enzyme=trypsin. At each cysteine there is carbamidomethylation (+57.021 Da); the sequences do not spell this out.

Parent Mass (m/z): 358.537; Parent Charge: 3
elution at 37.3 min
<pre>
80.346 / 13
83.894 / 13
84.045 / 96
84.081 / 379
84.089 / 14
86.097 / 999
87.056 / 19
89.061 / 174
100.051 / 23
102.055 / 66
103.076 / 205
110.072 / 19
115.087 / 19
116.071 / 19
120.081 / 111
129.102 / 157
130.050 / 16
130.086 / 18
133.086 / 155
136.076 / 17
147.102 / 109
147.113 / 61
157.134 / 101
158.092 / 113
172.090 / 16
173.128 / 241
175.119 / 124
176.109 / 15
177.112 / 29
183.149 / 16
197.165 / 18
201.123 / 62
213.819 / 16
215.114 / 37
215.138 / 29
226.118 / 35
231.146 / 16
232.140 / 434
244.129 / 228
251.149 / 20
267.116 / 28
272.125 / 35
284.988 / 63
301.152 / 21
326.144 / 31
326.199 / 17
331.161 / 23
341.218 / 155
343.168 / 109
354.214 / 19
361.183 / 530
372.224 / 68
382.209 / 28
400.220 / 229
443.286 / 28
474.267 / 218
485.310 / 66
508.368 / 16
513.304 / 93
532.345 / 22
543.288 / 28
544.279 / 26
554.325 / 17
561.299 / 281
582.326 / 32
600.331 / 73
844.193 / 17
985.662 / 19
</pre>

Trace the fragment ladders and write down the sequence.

The precursor at m/z 358.537, charge 3+, has a neutral mass of 1072.589 Da.

The y series is read from the C-terminus and starts from water plus a proton (19.018):
y1 175.119: +156.101 = R
y2 232.140: +57.021 = G
y3 361.183: +129.043 = E
y4 474.267: +113.084 = L/I
y5 561.299: +87.032 = S
Last y ion to whole peptide (MH+): 512.30 = an unread stretch

b ladder from the N-terminus, baseline proton = 1.007:
b2 244.129: +243.122 = tentatively D + K, or R + S, order unknown
b3 301.152: +57.023 = G
b4 400.220: +99.068 = V
b5 513.304: +113.084 = L/I
b6 600.331: +87.027 = S

That gives [243.122 Da]GVLSLEGR; these steps do not settle the rest. L stands for leucine or isoleucine, which have the same mass.

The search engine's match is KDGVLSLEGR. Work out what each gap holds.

243.122 = KD (calculated 243.122)
Its calculated mass is 1072.588 Da, and the precursor gives 1072.589.

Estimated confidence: very strong
Fragment annotation: y1 at 175.119; y2 at 232.140; y3 at 361.183; y4 at 474.267; y5 at 561.299; b2 at 244.129; b3 at 301.152; b4 at 400.220; b5 at 513.304; b6 at 600.331; y1-NH3 at 158.092; y2-NH3 at 215.114; y3-H2O 2+ at 172.090; y5-H2O at 543.288; y5-NH3 at 544.279; b2-H2O at 226.118; b4-H2O at 382.209; b6-H2O at 582.326; a4 at 372.224; a5 at 485.310; int(LS-CO) at 173.128; int(LS) at 201.123; int(DGV) at 272.125; E-H2O immonium at 84.045; K-NH3 immonium at 84.081; L/I immonium at 86.097; E immonium at 102.055